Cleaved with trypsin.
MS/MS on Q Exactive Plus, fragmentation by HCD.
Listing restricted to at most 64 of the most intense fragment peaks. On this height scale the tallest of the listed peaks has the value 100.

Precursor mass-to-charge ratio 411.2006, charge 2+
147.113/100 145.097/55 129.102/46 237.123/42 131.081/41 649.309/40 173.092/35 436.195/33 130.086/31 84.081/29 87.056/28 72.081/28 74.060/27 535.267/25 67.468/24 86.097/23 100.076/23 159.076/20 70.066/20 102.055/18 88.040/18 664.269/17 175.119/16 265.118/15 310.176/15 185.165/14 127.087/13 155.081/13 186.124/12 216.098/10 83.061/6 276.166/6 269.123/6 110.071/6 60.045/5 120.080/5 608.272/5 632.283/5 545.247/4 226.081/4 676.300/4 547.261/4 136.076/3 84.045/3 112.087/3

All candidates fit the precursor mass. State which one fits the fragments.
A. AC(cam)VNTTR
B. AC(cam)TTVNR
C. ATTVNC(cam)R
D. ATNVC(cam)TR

ATNVC(cam)TR (D). Ion types: b and y; matched: 2 for A, 1 for B, 3 for C and 6 for D.

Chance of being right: 99%
Annotation: {"a2": 145.097, "y5": 649.309, "b2": 173.092, "y3": 436.195, "N immonium": 87.056, "V immonium": 72.081, "T immonium": 74.060, "y4": 535.267, "y1": 175.119, "b2-H2O": 155.081, "y2": 276.166, "b3-H2O": 269.123, "y5-NH3": 632.283, "R-NH3 immonium": 112.087}